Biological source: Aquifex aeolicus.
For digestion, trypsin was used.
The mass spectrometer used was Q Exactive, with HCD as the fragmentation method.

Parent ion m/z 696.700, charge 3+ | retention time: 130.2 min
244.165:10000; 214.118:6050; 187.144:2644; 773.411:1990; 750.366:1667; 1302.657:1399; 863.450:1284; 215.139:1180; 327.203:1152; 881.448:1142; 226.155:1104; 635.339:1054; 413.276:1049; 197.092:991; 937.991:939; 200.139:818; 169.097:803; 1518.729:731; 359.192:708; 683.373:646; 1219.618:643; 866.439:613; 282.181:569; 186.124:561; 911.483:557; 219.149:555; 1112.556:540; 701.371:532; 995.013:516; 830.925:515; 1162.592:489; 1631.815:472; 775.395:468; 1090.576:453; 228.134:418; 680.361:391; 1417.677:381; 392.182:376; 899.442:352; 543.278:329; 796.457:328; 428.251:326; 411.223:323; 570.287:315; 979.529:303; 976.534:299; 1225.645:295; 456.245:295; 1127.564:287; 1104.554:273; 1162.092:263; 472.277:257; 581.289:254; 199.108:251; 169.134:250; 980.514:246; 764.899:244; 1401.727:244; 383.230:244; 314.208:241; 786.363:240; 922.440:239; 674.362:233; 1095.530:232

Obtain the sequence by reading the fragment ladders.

The precursor ion at m/z 696.700 carries charge 3+, so its neutral mass is 2087.078 Da.

y series from the C-terminal end, starting value H2O + H+ (19.018):
y2 244.165: +225.147 = possibly K + P (order not shown)
y3 359.192: +115.027 = D
y4 472.277: +113.085 = L/I
y5 635.339: +163.062 = Y
y6 750.366: +115.027 = D
y7 863.450: +113.084 = L/I
y8 976.534: +113.084 = L/I
y9 1090.576: +114.042 = N
y10 1219.618: +129.042 = E
Remainder from the last y ion to MH+: 868.47 = residues not identified by this step

Start at 1.007 (a proton) and follow the b series from the N-terminus:
b2 214.118: +213.111 = possibly G + R, or N + V (order not shown)
b3 327.203: +113.085 = L/I
b4 428.251: +101.048 = T
b5 543.278: +115.027 = D
b(n) 1112.556: +569.278 = residues not identified by this step
b(n) 1225.645: +113.089 = L/I

b 543.278 plus y 1219.618 differs from the neutral mass plus two protons by 326.20 = residues not identified by this step

Reading, N- to C-terminus: <213.111>LTD<326.20>ENLLDYLD<225.147> (unresolved stretches are given as masses). Mass does not tell L from I, so L stands for either.

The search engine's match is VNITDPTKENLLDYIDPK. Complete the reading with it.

The gap of 213.111 is VN, calculated 213.111.
The gap of 326.20 is PTK, calculated 326.195.
The gap of 225.147 is PK, calculated 225.148.
Whole peptide: calculated 2087.079 Da, measured 2087.078.

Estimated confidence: 99%
Matched peaks:
186.124 → a2
187.144 → int(IT-CO)
197.092 → b2-NH3
199.108 → int(PT)
200.139 → int(NI-CO)
214.118 → b2
215.139 → int(IT)
226.155 → y2-H2O
228.134 → int(NI)
244.165 → y2
327.203 → b3
359.192 → y3
392.182 → int(LDY)
411.223 → b4-NH3
428.251 → b4
456.245 → int(PTKE)
472.277 → y4
543.278 → b5
570.287 → int(PTKEN)
635.339 → y5
674.362 → y11²⁺
683.373 → int(PTKENL)
750.366 → y6
764.899 → y13-NH3²⁺
773.411 → y13²⁺
830.925 → y14²⁺
863.450 → y7
881.448 → y15²⁺
937.991 → y16²⁺
976.534 → y8
995.013 → y17²⁺
1090.576 → y9
1095.530 → b10-NH3
1112.556 → b10
1219.618 → y10
1225.645 → b11